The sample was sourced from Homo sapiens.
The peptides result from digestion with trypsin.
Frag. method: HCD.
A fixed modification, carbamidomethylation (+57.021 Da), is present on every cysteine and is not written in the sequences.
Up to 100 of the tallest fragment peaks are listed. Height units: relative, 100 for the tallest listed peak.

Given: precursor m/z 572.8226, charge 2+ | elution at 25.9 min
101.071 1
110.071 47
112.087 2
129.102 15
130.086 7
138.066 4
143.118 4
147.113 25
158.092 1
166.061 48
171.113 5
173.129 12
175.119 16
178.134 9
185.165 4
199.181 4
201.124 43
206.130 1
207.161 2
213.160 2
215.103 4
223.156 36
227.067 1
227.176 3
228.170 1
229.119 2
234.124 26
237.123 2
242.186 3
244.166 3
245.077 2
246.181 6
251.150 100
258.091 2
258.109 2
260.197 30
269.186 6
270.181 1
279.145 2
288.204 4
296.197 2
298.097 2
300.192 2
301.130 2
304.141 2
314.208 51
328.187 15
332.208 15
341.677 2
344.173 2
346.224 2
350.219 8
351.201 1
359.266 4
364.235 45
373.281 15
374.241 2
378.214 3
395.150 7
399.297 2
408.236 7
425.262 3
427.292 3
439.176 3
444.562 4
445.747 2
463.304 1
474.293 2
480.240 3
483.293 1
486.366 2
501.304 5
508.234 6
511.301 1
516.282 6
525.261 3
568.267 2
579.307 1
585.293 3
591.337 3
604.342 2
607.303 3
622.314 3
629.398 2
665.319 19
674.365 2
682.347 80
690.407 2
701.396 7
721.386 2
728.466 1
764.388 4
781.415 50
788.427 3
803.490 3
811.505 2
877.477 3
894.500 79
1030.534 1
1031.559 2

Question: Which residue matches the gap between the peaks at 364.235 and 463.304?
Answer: They sit 99.069 apart, and that matches valine (V) (residue mass 99.068).

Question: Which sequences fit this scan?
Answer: IHLVPCHLR, probability 0.99

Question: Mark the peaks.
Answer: 110.071 is H immonium, 112.087 is R-NH3 immonium, 158.092 is y1-NH3, 175.119 is y1, 185.165 is int. LV-CO, 213.160 is int. LV, 223.156 is a2, 251.150 is b2, 258.091 is int. PC, 288.204 is y2, 298.097 is int. CH, 341.677 is y5++, 346.224 is b3-H2O, 350.219 is int. HLV, 364.235 is b3, 395.150 is int. PCH, 408.236 is y3-NH3, 425.262 is y3, 463.304 is b4, 508.234 is int. PCHL, 516.282 is y8++, 568.267 is y4-NH3, 585.293 is y4, 665.319 is y5-NH3, 682.347 is y5, 764.388 is y6-NH3, 781.415 is y6, 877.477 is y7-NH3, 894.500 is y7, 1031.559 is y8

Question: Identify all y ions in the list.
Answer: y1, y2, y3, y4, y5, y6, y7 and y8.

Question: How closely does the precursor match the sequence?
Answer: Calc. m/z 572.8240, error -2.5 ppm.

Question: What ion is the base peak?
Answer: What appears at m/z 251.150 is b2, namely the first 2 residues (IH), charge 1+.